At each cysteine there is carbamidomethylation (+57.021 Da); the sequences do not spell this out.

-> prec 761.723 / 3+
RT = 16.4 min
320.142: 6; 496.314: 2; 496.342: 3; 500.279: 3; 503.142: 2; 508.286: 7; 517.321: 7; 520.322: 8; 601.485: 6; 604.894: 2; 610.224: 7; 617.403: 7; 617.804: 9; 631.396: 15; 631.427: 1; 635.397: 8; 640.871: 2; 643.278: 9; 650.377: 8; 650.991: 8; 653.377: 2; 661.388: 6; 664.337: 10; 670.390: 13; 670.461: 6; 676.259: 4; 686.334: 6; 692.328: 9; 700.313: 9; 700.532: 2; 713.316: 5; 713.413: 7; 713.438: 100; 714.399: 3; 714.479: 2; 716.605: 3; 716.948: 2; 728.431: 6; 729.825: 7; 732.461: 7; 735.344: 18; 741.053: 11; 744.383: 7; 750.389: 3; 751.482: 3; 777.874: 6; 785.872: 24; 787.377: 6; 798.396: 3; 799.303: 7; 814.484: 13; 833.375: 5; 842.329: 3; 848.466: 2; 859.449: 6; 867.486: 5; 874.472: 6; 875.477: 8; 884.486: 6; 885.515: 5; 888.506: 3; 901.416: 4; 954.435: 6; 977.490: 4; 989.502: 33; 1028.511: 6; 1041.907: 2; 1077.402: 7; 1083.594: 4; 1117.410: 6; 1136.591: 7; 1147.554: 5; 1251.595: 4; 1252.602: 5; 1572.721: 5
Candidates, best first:
#1 RILAESGFDFDM(ox)ATPVVVSGR (prob. 90%)
Modified residues: oxidation on M12
Molecular formula: C100H159N27O32S
Assigned peaks: 713.44 (y7), 989.50 (b9), 785.87 (b14(2+)), 735.34 (b13(2+)), 670.39 (b6), 814.48 (y8), 1136.59 (b10), 874.47 (b8), 885.52 (y9), 1252.60 (b11 M+1), 1251.60 (b11), 500.28 (y5-17)

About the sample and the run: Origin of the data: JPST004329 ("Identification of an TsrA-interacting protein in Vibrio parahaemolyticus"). Recorded for this sample: organism: Vibrio parahaemolyticus; strain: RIMD2210633. Cleavage enzyme: trypsin.